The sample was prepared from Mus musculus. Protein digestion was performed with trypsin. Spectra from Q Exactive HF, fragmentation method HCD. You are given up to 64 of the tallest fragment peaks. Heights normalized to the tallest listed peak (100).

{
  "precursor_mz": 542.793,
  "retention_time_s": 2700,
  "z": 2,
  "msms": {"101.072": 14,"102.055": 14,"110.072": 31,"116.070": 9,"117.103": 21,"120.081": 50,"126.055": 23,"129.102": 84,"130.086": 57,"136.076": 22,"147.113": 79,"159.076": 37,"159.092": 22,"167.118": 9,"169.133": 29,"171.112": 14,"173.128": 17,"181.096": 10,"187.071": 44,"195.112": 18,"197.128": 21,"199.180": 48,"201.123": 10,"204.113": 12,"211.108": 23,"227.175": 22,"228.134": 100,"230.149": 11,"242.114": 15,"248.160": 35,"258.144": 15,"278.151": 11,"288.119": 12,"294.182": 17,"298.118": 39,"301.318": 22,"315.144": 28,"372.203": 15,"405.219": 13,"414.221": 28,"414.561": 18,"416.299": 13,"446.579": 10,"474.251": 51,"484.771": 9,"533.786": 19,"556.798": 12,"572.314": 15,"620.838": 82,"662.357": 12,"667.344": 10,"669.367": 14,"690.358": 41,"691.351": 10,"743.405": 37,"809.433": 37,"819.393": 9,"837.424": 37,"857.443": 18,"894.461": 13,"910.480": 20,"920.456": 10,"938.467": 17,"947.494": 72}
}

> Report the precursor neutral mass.
Applying (m/z − 1.00728) × 2 yields 1083.571 Da.

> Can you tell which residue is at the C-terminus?
K, that is, lysine.

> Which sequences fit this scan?
- SLREGFFTK | 95%

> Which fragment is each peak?
y1-H2O = 129.102, y1 = 147.113, y1-NH3 = 130.086, imm F = 120.081, b6 = 690.358, b7 = 837.424, a7 = 809.433, y2 = 248.160, a8 = 910.480, parent-H2O(2+) = 533.786, a2 = 173.128, b8 = 938.467, imm E = 102.055, a6 = 662.357, y2-H2O = 230.149, b2 = 201.123, b8-H2O = 920.456

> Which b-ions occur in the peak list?
b2, b6, b7 and b8.

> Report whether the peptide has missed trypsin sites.
1, namely after R3.